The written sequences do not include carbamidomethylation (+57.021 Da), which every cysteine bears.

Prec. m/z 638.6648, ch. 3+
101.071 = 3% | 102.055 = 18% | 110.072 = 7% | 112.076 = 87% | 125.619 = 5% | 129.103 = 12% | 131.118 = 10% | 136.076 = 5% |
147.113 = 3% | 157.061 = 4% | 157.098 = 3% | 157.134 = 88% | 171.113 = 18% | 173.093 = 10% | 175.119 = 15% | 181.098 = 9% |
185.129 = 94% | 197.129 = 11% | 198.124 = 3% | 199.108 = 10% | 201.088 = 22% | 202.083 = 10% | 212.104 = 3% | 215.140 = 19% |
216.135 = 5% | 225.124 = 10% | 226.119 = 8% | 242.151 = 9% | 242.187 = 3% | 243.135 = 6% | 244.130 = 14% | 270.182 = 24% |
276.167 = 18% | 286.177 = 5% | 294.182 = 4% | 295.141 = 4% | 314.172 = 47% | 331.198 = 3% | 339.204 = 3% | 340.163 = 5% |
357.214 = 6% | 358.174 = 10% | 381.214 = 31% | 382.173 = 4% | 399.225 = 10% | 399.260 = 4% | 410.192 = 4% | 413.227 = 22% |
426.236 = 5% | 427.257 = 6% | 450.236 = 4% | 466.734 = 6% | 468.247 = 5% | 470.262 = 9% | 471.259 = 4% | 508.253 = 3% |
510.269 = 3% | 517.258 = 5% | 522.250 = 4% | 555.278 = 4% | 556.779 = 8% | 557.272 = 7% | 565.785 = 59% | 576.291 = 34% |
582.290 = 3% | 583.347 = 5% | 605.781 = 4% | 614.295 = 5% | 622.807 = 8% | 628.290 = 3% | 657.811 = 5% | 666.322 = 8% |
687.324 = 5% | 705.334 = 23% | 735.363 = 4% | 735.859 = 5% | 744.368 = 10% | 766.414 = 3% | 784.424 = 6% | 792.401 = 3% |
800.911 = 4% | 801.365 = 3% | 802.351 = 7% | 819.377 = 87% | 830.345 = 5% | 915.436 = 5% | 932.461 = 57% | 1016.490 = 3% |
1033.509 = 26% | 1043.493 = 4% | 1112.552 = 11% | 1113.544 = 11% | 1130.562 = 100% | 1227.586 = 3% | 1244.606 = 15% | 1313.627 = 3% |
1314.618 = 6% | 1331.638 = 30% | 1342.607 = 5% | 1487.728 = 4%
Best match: LAELK[Formyl]SNPTLNEYHTR
Estimated confidence: highly likely, 90%
Mods: formylation on K5; Error: +4.3 ppm; Matched intensity: 86%; Bond coverage: 14 of 15; Source protein: Apolipoprotein A-I (Apoa1, Q00623); Location: 201-216; Taxon: Mus musculus; Measured neutral mass: 1912.973 Da; Residues whose order the peaks leave open: L1-A2
Peak identities: 1130.562 -> y9 | 185.129 -> b2 | 157.134 -> a2 | 819.377 -> y6 | 565.785 -> y9++ | 932.461 -> y7 | 314.172 -> b3 | 576.291 -> y4 | 381.214 -> int ELK[Formyl]-H2O | 1331.638 -> y11 | 1033.509 -> y8 | 270.182 -> int LK[Formyl] | 705.334 -> y5 | 413.227 -> y3 | 201.088 -> int AE | 215.140 -> int TL | 276.167 -> y2 | 102.055 -> imm E | 171.113 -> int PT-CO | 1244.606 -> y10 | 175.119 -> y1 | 244.130 -> int K[Formyl]S | 197.129 -> int TL-H2O | 1113.544 -> y9-NH3 | 1112.552 -> y9-H2O | 744.368 -> y12++ | 199.108 -> int PT | 399.225 -> int ELK[Formyl] | 225.124 -> int EL-H2O | 358.174 -> int K[Formyl]SN | 202.083 -> int SN | 173.093 -> int AE-CO | 181.098 -> int PT-H2O | 470.262 -> int AELK[Formyl] | 556.779 -> y9-H2O++ | 622.807 -> y10++ | 666.322 -> y11++ | 226.119 -> int K[Formyl]S-H2O | 557.272 -> y9-NH3++ | 802.351 -> y6-NH3 | 110.072 -> imm H | 243.135 -> int EL | 357.214 -> int LK[Formyl]S | 427.257 -> b4 | 784.424 -> b7 | 466.734 -> y7++ | 1314.618 -> y11-NH3 | 340.163 -> int K[Formyl]SN-H2O | 657.811 -> y11-NH3++ | 136.076 -> imm Y | 687.324 -> y5-H2O | 735.859 -> y12-NH3++ | 583.347 -> b5 | 286.177 -> a3 | 614.295 -> y10-NH3++ | 216.135 -> int K[Formyl]S-CO | 915.436 -> y7-NH3 | 517.258 -> y8++ | 426.236 -> int NPTL | 735.363 -> y12-H2O++ | 471.259 -> int LK[Formyl]SN | 800.911 -> y13++ | 410.192 -> y6++ | 555.278 -> int PTLNE | 399.260 -> a4 | 1487.728 -> y12 | 339.204 -> int LK[Formyl]S-H2O | 1313.627 -> y11-H2O | 212.104 -> int NP | 792.401 -> y13-NH3++ | 1016.490 -> y8-NH3 | 508.253 -> y8-H2O++ | 766.414 -> b7-H2O | 1227.586 -> y10-NH3 | 242.187 -> int LK[Formyl]-CO | 801.365 -> y6-H2O

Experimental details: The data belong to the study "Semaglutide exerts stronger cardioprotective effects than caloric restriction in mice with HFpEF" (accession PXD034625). The sample was prepared from Mus musculus. The sample: material: blood plasma. Protein digestion was performed with trypsin. Fragment ions were generated by HCD.